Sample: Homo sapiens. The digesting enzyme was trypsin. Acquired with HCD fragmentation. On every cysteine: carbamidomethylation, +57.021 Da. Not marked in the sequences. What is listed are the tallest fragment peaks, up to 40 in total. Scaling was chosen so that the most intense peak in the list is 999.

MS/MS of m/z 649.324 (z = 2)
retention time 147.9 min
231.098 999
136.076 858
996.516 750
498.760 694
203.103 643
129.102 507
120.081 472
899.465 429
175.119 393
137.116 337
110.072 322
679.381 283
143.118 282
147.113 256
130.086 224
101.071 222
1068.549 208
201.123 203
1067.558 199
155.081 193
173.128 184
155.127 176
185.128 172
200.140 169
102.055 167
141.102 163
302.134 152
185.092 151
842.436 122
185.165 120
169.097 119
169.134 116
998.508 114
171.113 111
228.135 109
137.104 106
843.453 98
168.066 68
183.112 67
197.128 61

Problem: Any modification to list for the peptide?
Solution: No, none.

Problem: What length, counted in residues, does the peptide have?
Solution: A total of 11 residues.

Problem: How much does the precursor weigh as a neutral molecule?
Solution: The value is 1296.633 Da, the product of (m/z − 1.00728) and 2.

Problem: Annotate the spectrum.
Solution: y1 +R (175.119); y5 (679.381); y6 +Y (842.436); y7 +G (899.465); y8 +P (996.516); y8(2+) (498.760); y9 +A (1067.558); b2 +TE (231.098); b3 +A (302.134); a2 (203.103); internal AP-28 (141.102); internal PG (155.081); internal AP (169.097); imm. E (102.055); imm. Y (136.076)

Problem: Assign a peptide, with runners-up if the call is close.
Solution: TEAPGYYEVIR (almost certain, 99%)

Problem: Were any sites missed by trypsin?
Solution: It has none.

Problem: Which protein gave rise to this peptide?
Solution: Histone acetyltransferase KAT2B (KAT2B, Q92831), residues 755 to 765.